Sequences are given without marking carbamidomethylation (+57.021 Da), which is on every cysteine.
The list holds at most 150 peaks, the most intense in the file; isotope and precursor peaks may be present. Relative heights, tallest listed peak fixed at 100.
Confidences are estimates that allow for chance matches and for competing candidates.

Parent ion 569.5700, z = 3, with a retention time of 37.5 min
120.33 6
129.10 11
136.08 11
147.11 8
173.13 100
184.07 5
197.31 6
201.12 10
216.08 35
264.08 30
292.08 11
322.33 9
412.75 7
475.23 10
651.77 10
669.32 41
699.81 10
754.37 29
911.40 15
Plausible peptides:
1. CMLYNNPDHSPCAK (fairly confident)
Mods: only the fixed ones
Share of listed intensity explained: 34%
Protein match: NADH dehydrogenase [ubiquinone] 1 beta subcomplex subunit 10 (ndub-10, Q93831)
Residues: 117-130
Protein's organism: Caenorhabditis elegans
Identified fragments:
y1: 147.11
y4: 475.23
y8: 911.40
y11^2: 651.77
b2: 292.08
y1-18: 129.10
y2-17: 201.12
y12-17^2: 699.81
a2: 264.08
imm. Y: 136.08

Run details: The biological material was derived from Caenorhabditis elegans. Sample details: material: whole worms; extract: tryptic digest of worm lysate. Proteolysis was carried out with trypsin. Data acquired on Q Exactive.